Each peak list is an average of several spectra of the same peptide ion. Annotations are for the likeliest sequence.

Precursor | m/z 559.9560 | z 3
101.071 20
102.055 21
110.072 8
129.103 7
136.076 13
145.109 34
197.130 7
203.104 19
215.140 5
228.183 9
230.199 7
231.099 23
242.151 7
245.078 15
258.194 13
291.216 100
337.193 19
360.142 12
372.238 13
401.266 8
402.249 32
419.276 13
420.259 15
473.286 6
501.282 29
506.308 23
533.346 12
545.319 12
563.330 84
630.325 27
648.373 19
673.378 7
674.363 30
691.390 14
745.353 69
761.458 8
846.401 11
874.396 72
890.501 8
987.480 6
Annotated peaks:
mz,ion
291.216,y1
419.276,y2
506.308,y3
563.330,y4
691.390,y5
258.194,b1
372.238,b2
501.282,b3
630.325,b4
745.353,b5
874.396,b6
987.480,b7
401.266,y2-H2O
402.249,y2-NH3
545.319,y4-H2O
673.378,y5-H2O
674.363,y5-NH3
337.193,y5-H2O++
230.199,a1
473.286,a3
846.401,a6
242.151,internal LQ
245.078,internal ED
101.071,imm(Q)
102.055,imm(E)
145.109,cleaved tag
Possible peptides:
#1 [iTRAQ4plex]-LNEEDELQGSQK[iTRAQ4plex] | 0.99
Chemical formula: C64[13C]6H116N18[15N]2O27 | Monoisotopic mass: 1676.8461 Da | Explained intensity: 81% | Cleavages seen: 11 of 11 | Residues whose order the peaks leave open: none

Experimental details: Sampled organism(s): Plasmodium falciparum. Peptide fragmentation: HCD.